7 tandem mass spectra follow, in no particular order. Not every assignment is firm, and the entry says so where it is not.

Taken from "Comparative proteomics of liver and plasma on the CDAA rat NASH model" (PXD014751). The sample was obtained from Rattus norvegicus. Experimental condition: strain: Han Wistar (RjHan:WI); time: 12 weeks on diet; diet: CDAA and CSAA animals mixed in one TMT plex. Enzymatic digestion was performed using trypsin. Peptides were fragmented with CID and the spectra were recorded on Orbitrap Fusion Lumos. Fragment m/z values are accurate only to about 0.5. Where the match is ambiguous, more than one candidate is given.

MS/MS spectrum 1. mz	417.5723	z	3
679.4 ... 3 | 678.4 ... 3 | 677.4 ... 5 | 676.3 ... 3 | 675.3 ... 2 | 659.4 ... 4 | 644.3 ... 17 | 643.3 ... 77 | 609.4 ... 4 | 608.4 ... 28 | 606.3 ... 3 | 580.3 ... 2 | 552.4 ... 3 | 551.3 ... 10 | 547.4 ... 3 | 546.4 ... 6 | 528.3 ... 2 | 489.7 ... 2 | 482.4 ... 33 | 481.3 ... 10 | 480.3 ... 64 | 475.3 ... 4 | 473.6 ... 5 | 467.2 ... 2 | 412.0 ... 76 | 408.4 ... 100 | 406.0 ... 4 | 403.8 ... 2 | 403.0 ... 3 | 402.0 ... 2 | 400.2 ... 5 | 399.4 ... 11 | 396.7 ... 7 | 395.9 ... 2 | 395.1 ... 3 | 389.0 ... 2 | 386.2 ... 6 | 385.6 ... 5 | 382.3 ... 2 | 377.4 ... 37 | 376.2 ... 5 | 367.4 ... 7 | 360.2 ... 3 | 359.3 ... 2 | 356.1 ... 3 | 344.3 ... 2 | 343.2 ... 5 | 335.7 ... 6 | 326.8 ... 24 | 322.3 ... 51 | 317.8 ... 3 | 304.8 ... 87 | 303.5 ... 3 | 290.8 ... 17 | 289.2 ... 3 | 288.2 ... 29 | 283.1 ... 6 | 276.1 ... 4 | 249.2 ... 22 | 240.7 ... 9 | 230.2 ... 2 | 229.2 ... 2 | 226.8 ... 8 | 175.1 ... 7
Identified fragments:
175.1  y1 +R
288.2  y2 +I
546.4  y4 +EE
643.3  y5 +P
322.3  y5²⁺
386.2  y6²⁺ +Q
343.2  b1 +[TMT6plex]-L
480.3  b2 +H
240.7  b2²⁺
608.4  b3 +Q
304.8  b3²⁺
482.4  b6²⁺ +PEE
580.3  a3
412.0  precursor-H2O³⁺
481.3  b2 M+1
547.4  y4 M+1
609.4  b3 M+1
644.3  y5 M+1
Likeliest peptide: [TMT6plex]-LHQPEEIR
Assignment confidence: 0.98

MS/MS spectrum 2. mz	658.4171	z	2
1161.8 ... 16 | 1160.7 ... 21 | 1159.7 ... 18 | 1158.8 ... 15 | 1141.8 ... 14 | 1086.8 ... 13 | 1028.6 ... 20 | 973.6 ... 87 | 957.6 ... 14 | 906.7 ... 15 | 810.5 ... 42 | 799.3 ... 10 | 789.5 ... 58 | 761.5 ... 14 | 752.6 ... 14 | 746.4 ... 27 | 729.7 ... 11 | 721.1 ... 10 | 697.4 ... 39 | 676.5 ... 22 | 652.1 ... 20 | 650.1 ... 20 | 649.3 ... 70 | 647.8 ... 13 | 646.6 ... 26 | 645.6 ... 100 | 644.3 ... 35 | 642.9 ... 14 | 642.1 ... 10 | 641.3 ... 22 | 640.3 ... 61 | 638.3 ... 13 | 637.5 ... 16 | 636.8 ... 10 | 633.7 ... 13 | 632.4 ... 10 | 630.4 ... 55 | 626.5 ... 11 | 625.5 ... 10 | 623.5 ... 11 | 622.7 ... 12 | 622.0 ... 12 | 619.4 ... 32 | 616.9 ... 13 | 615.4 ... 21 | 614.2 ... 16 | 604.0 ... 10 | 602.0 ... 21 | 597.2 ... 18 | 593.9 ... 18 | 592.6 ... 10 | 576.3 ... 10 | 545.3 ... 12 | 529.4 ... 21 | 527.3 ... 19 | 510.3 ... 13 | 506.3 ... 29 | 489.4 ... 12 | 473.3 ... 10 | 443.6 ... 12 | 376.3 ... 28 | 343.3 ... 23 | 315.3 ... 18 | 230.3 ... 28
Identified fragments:
527.3  y5
640.3  y6 +L
697.4  y7 +G
810.5  y8 +L
973.6  y9 +Y
343.3  b1 +[TMT6plex]-L
506.3  b2 +Y
619.4  b3 +L
676.5  b4 +G
789.5  b5 +L
957.6  b7 +PA
1028.6  b8 +A
1141.8  b9 +L
510.3  y5-NH3
315.3  a1
761.5  a5
649.3  precursor-H2O²⁺
641.3  y6 M+1
Likeliest peptide: [TMT6plex]-LYLGLPAALR
Assignment confidence: 0.75
Not ruled out: [TMT6plex]-IYLGLPAALR [0.25]
Mass alone cannot separate the I and L versions.

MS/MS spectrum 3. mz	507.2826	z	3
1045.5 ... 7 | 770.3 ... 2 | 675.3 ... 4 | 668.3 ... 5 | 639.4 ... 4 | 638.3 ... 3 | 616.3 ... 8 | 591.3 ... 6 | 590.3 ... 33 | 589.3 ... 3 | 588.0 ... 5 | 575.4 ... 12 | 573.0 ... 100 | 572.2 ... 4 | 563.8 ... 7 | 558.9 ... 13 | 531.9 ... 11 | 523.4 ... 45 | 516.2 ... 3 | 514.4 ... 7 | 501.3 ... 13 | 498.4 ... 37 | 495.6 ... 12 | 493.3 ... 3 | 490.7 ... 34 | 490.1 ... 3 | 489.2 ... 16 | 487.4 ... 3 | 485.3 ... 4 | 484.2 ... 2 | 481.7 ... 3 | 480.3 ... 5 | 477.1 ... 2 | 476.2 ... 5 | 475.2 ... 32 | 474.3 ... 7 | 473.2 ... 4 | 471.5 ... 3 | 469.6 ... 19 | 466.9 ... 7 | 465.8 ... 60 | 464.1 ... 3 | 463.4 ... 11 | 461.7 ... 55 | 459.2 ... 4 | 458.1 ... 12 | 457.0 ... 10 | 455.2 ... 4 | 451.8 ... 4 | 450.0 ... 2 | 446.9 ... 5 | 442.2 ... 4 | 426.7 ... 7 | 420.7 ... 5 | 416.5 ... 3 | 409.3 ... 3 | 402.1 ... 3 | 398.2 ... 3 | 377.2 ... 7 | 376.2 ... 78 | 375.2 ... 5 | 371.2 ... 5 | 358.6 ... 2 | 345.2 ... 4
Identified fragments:
376.2  y1 +K[TMT6plex]
475.2  y2 +V
590.3  y3 +D
474.3  y4²⁺ +K[TMT6plex]
531.9  y5²⁺ +D
575.4  y6²⁺ +S
639.4  y7²⁺ +Q
469.6  y8³⁺ +E
371.2  b3 +[Acetyl]-AEQ
458.1  b4 +S
465.8  b6²⁺ +DK[TMT6plex]
1045.5  b7 +D
523.4  b7²⁺
573.0  b8²⁺ +V
457.0  b6-H2O²⁺
501.3  precursor-H2O³⁺
377.2  y1 M+1
459.2  b4 M+1
476.2  y2 M+1
591.3  y3 M+1
Likeliest peptide: [Acetyl]-AEQSDK[TMT6plex]DVK[TMT6plex]
Assignment confidence: 0.99

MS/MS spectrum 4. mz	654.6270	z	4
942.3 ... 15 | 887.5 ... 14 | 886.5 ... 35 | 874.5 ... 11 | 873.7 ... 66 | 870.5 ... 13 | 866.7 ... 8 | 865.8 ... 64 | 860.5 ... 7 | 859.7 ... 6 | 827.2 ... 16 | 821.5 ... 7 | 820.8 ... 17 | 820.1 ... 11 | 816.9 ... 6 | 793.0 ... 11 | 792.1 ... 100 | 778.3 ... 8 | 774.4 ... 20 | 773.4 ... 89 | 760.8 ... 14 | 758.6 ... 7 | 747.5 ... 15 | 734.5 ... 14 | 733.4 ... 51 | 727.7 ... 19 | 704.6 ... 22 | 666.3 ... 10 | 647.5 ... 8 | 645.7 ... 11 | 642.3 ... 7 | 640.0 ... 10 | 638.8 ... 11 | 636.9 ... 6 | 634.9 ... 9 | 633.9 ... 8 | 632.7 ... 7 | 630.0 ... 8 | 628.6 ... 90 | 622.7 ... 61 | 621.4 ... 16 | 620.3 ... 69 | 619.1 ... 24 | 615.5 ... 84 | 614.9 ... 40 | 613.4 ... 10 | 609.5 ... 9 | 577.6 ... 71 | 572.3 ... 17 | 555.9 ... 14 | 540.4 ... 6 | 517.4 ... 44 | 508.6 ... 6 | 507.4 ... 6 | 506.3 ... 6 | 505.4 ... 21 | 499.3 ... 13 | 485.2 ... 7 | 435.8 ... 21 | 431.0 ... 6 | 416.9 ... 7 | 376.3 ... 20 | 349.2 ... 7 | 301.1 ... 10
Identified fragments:
376.3  y1 +K[TMT6plex]
505.4  y2 +E
620.3  y3 +D
733.4  y4 +I
870.5  y5 +H
435.8  y5²⁺
517.4  y6²⁺ +Y
760.8  y8²⁺ +K[TMT6plex]E
816.9  y9²⁺ +I
865.8  y10²⁺ +P
577.6  y10³⁺
773.4  b5
886.5  b6 +I
727.7  b9²⁺ +PIK[TMT6plex]
792.1  b10²⁺ +E
873.7  b11²⁺ +Y
942.3  b12²⁺ +H
628.6  b12³⁺
506.3  y2 M+1
621.4  y3 M+1
734.5  y4 M+1
774.4  b5 M+1
887.5  b6 M+1
Likeliest peptide: [TMT6plex]-ILSDDIPIK[TMT6plex]EYHIDEK[TMT6plex]
Assignment confidence: 0.99

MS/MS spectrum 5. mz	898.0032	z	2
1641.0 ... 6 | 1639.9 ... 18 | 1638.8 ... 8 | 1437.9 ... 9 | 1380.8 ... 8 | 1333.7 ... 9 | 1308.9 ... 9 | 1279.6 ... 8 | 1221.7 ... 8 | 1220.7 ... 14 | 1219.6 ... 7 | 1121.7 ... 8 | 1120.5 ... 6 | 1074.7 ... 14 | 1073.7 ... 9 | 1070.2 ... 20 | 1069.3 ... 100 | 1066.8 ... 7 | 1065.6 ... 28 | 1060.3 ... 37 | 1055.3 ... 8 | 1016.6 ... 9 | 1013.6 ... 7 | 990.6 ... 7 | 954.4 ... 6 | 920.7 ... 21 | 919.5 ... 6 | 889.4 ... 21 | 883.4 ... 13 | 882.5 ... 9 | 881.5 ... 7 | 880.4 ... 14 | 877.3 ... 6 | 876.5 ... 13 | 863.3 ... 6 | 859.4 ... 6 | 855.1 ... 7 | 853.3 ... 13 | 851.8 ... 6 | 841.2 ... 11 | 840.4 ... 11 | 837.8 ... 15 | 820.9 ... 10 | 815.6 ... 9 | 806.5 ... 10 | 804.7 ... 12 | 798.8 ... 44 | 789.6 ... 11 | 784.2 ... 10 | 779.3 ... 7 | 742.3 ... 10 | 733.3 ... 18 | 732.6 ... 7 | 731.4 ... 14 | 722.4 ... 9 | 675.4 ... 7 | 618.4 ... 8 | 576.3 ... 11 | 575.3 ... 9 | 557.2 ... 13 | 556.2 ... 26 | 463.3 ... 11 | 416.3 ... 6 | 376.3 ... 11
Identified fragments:
376.3  y1 +K[TMT6plex]
463.3  y2 +S
576.3  y3 +I
675.4  y4 +V
806.5  y5 +M
919.5  y6 +I
1016.6  y7 +P
1073.7  y8 +G
1220.7  y9 +F
575.3  b3 +[TMT6plex]-EES
722.4  b4 +F
779.3  b5 +G
876.5  b6 +P
1120.5  b8 +IM
1219.6  b9 +V
859.4  b6-NH3
877.3  b6 M+1
1221.7  y9 M+1
Likeliest peptide: [TMT6plex]-EESFGPIMVISK[TMT6plex]
Assignment confidence: 0.99

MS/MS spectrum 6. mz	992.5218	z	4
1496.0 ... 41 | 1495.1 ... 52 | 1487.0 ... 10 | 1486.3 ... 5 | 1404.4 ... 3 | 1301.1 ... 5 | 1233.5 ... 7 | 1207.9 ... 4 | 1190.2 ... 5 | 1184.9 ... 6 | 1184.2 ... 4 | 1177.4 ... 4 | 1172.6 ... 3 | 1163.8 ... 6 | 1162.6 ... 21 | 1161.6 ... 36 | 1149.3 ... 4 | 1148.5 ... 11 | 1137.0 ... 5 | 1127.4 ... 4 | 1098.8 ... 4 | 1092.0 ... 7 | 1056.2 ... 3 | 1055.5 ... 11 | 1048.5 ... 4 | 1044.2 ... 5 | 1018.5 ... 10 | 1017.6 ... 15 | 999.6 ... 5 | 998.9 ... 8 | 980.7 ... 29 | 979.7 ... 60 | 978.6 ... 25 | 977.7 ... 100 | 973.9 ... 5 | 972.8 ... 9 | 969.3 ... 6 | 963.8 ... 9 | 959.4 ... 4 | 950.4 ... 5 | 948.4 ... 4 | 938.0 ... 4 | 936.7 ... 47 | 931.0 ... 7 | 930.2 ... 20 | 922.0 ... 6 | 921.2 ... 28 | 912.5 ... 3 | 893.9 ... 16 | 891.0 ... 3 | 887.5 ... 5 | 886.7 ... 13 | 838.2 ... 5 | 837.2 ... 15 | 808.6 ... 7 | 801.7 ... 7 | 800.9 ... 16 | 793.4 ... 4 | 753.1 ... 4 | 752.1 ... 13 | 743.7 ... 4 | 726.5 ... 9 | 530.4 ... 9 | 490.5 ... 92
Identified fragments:
530.4  y3 +PGK[TMT6plex]
726.5  y5 +PV
979.7  y7 +PR
490.5  y7²⁺
752.1  y12²⁺
808.6  y13²⁺ +L
837.2  y14²⁺ +G
893.9  y15²⁺ +I
998.9  y17²⁺ +PI
1055.5  y18²⁺ +I
1098.8  y19²⁺ +S
936.7  y25³⁺
1048.5  b9
1161.6  b10 +I
800.9  b14²⁺
886.7  b16²⁺ +GN
930.2  b17²⁺ +S
1148.5  b21²⁺
1495.1  b28²⁺
921.2  b17-H2O²⁺
977.7  b18-H2O²⁺
980.7  y7 M+1
1162.6  b10 M+1
Likeliest peptide: [Acetyl]-MNLSTANHHIPLNDGNSIPIIGLGTYSDPRPVPGK[TMT6plex]
Assignment confidence: 0.90

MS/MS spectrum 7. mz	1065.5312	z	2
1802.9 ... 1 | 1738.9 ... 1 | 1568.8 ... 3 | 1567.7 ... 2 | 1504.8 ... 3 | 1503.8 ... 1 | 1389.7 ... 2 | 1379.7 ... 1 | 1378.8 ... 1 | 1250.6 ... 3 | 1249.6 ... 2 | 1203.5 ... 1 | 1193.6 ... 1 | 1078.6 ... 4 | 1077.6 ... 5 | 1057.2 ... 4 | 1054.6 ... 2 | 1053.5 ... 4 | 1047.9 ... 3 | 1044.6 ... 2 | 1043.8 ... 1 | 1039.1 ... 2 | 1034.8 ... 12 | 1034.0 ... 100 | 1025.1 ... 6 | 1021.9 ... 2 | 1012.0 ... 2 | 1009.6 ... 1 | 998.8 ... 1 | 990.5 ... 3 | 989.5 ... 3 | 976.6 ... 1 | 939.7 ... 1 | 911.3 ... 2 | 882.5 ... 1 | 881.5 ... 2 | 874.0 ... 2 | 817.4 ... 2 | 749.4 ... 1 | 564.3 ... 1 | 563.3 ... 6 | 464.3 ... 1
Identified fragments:
563.3  y5
749.4  y7 +AD
1077.6  y10 +TQV
1249.6  y12 +GD
881.5  b5
1053.5  b7 +GD
1567.7  b12
564.3  y5 M+1
882.5  b5 M+1
1054.6  b7 M+1
1078.6  y10 M+1
Likeliest peptide: [TMT6plex]-VYM[Oxidation]LEGDTQVADVTTSR
Assignment confidence: 0.90